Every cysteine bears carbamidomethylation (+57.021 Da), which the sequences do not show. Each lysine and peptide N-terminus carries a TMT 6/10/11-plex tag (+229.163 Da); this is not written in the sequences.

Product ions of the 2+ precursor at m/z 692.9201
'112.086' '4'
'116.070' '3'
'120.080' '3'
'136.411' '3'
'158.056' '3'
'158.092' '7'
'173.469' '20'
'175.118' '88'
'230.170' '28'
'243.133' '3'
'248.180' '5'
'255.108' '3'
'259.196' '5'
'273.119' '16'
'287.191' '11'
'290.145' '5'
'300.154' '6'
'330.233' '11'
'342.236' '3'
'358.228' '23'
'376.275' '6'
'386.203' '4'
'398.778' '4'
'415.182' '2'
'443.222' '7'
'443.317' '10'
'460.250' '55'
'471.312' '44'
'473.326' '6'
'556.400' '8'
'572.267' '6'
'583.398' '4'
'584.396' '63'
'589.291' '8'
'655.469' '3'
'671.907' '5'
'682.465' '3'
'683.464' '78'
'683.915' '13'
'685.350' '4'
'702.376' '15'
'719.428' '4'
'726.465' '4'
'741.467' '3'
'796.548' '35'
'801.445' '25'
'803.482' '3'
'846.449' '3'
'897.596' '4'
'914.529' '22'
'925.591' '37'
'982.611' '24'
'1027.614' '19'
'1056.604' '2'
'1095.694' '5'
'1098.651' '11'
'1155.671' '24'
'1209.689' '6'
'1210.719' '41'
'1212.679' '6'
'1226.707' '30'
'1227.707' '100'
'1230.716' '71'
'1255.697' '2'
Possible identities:
  GALIVLEGLDR, 0.99
PTMs: only the fixed ones | Calculated monoisotopic mass: 1383.8289 Da | Precursor mass error: -2.3 ppm | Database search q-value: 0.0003 | Source protein: Thymidylate kinase (CTHT_0050470, G0SD19) | Observed mass: 1383.826 Da
Peak labels:
175.118 → y1 +R
290.145 → y2 +D
460.250 → y4 +GL
589.291 → y5 +E
702.376 → y6 +L
801.445 → y7 +V
914.529 → y8 +I
1027.614 → y9 +L
1098.651 → y10 +A
287.191 → b1 +G
358.228 → b2 +A
471.312 → b3 +L
584.396 → b4 +I
683.464 → b5 +V
796.548 → b6 +L
925.591 → b7 +E
982.611 → b8 +G
1095.694 → b9 +L
1210.719 → b10 +D
158.092 → y1-NH3
273.119 → y2-NH3
386.203 → y3-NH3
443.222 → y4-NH3
572.267 → y5-NH3
685.350 → y6-NH3
259.196 → a1
330.233 → a2
443.317 → a3
556.400 → a4
655.469 → a5
897.596 → a7
683.915 → precursor-H2O++
243.133 → int LE
300.154 → int LEG
415.182 → int EGLD
112.086 → Imm-R-NH3
230.170 → cleaved tag

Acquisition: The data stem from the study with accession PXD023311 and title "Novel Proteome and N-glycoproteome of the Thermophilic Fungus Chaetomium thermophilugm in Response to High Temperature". Biological source: Thermochaetoides thermophila. Conditions of this sample: strain: CGMCC 3.17990; material: mycelium; medium: CCM medium; time: 3 days growth; temperature: 30, 50 and 55 °C mixed in one TMT set; fraction: 6. Cleaved with trypsin. Mass spectrometer Q Exactive Plus, fragmentation HCD.